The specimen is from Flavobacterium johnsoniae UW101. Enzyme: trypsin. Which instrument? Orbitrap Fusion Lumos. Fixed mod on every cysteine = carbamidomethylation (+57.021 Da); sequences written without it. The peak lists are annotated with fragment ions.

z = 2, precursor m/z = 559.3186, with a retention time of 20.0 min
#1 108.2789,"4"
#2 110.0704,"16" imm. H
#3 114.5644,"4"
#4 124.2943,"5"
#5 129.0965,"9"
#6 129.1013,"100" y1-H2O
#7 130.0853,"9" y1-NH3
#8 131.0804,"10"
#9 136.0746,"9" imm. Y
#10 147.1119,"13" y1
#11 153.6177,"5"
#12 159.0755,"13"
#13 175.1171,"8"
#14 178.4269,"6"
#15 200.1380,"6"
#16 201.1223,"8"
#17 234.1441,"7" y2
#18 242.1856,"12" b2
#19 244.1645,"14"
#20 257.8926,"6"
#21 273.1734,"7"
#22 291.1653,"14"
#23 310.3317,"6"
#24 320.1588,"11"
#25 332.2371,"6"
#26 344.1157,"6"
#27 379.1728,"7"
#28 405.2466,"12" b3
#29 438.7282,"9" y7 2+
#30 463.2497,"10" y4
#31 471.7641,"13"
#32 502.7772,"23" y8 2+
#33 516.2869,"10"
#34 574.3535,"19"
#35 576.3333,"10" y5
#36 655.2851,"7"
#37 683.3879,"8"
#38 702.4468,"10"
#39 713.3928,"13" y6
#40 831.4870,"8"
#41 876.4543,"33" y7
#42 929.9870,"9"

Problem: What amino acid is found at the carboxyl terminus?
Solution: It is lysine (K).

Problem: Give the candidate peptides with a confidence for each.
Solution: LKYHLTQSK
Match probability: 0.99

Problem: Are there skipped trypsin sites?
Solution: 1, namely after K2.